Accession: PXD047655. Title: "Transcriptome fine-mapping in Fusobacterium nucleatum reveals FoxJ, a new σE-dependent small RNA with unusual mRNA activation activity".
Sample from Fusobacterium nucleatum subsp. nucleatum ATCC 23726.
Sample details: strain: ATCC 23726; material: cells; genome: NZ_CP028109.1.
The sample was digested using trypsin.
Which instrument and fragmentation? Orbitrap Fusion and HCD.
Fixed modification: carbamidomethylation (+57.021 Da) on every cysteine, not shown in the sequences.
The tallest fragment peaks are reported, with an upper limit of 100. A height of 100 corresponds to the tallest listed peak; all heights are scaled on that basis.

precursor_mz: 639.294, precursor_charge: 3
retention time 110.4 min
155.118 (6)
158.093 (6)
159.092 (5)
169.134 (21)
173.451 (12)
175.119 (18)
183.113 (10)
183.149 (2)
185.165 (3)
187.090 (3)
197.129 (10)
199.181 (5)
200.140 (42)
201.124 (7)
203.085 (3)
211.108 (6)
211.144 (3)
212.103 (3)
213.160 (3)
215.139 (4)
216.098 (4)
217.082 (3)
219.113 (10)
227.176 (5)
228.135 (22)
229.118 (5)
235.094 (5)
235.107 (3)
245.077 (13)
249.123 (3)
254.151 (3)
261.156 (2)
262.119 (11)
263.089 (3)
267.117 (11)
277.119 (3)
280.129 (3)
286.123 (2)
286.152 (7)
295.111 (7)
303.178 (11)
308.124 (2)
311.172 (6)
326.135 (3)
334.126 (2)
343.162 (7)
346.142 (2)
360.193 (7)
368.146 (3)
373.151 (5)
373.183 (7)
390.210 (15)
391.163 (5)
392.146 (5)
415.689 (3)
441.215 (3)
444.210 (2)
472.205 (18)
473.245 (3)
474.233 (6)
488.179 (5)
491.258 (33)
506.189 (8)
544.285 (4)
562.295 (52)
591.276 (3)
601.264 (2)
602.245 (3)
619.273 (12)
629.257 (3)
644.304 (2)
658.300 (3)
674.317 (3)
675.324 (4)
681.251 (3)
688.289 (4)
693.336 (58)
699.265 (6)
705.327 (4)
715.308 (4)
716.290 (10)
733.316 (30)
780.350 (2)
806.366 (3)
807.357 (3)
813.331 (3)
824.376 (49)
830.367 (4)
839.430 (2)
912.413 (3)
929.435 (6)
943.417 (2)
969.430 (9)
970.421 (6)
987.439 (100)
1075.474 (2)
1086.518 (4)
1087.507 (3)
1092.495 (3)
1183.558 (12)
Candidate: NLDEFNPVYMMATSGAR (confident, 99%)
Modifications: none
Elemental formula: C82H126N22O27S2
Matched intensity: 84%
Bonds covered: 14 of 16
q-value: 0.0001
Annotation:
mz,ion
175.12,y1
303.18,y3
390.21,y4
491.26,y5
562.30,y6
693.34,y7
824.38,y8
987.44,y9
1086.52,y10
1183.56,y11
228.14,b2
343.16,b3
472.21,b4
619.27,b5
733.32,b6
830.37,b7
929.44,b8
1092.50,b9
158.09,y1-NH3
286.15,y3-NH3
373.18,y4-NH3
473.25,y5-H2O
474.23,y5-NH3
544.29,y6-H2O
675.32,y7-H2O
806.37,y8-H2O
807.36,y8-NH3
969.43,y9-H2O
970.42,y9-NH3
211.11,b2-NH3
326.14,b3-NH3
601.26,b5-H2O
602.25,b5-NH3
715.31,b6-H2O
716.29,b6-NH3
912.41,b8-NH3
1075.47,b9-NH3
200.14,a2
444.21,a4
591.28,a5
169.13,internal-PV-CO
197.13,internal-PV
201.12,internal-LD-CO
203.09,internal-MA
212.10,internal-NP
216.10,internal-SGA
217.08,internal-DE-CO
229.12,internal-LD
235.09,internal-MM-CO
245.08,internal-DE
249.12,internal-EF-CO
262.12,internal-FN
263.09,internal-MM
267.12,internal-YM-CO
277.12,internal-EF
295.11,internal-YM
311.17,internal-NPV
334.13,internal-MMA
360.19,internal-PVY
373.15,internal-EFN-H2O
391.16,internal-EFN
392.15,internal-DEF
506.19,internal-DEFN